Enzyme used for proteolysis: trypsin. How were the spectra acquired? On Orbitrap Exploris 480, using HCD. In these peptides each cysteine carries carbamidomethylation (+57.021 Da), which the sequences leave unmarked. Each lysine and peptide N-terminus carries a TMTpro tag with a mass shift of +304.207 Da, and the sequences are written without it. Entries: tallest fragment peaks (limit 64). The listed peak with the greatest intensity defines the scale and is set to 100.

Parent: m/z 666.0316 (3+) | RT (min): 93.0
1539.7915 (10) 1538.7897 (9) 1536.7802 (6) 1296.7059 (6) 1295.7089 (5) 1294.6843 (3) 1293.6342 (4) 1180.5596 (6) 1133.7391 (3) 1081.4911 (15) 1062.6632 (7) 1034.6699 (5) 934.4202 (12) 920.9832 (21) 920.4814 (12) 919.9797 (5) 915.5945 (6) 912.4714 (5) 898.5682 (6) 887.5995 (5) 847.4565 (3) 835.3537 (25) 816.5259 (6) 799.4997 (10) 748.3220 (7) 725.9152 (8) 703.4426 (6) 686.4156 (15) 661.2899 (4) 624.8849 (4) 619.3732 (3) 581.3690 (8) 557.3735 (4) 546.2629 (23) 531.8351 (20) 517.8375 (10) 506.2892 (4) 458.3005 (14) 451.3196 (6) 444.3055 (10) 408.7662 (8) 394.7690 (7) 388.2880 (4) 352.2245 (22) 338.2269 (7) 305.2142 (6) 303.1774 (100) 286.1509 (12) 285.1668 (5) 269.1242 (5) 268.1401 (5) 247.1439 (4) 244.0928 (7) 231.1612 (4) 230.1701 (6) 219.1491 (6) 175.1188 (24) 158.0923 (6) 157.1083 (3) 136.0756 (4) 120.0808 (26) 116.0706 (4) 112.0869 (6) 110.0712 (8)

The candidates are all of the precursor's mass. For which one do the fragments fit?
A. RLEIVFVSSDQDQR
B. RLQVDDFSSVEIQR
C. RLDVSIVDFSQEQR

Result: A, RLEIVFVSSDQDQR. Matching the b and y ions to the spectrum gives 23 for A, 4 for B and 4 for C.

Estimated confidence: firm, 99%
Marked peaks: 303.18 = y2 | 120.08 = imm(F) | 835.35 = y7 | 175.12 = y1 | 546.26 = y4 | 352.22 = b3^2 | 531.84 = b6^2 | 686.42 = b3-17 | 1081.49 = y9 | 458.30 = b5^2 | 286.15 = y2-17 | 934.42 = y8 | 799.50 = b4-17 | 725.92 = b10^2 | 581.37 = b7^2 | 408.77 = b4^2 | 1062.66 = b6 | 244.09 = int DQ | 748.32 = y6 | 915.59 = b5 | 703.44 = b3 | 1180.56 = y10 | 158.09 = y1-17 | 219.15 = int VF-28 | 898.57 = b5-17 | 305.21 = cleaved tag | 816.53 = b4 | 112.09 = imm(R-17) | 887.60 = a5 | 285.17 = y2-18 | 1034.67 = a6 | 661.29 = y5 | 231.16 = b1^2 | 247.14 = int VF | 624.88 = b8^2 | 557.37 = b2-17 | 1293.63 = y11 | 157.11 = y1-18 | 847.46 = b12^2